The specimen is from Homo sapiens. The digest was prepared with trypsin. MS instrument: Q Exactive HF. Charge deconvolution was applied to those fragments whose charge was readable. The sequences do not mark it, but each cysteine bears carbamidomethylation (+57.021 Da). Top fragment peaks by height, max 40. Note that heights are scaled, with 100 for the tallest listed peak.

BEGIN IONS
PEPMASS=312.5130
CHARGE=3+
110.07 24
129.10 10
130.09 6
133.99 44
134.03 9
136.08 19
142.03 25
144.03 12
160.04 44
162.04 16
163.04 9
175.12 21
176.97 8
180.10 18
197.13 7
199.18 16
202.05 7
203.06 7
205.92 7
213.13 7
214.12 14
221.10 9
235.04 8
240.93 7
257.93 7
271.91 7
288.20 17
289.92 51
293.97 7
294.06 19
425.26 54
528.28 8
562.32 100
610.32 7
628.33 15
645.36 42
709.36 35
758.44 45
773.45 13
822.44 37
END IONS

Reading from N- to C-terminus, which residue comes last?
It is arginine (R).

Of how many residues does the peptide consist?
The peptide is 7 residues long.

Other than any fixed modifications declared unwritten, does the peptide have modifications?
Yes, it has oxidation on M3.

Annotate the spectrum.
y1 +R	175.12
y2 +I	288.20
y3 +H	425.26
y3^2+	213.13
y4 +H	562.32
y5 +M[+15.9949]	709.36
y6 +L	822.44
y5-64	645.36
y6-64	758.44
a2	199.18
imm H	110.07

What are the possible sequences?
LLM[+15.9949]HHIR - 0.99

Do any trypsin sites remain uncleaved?
No, none.

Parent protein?
Dynamin-1-like protein (DNM1L, O00429), residues 292 to 298.

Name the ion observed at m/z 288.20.
Assignment for m/z 288.20: y2, i.e. the last 2 residues (IR), charge 1+.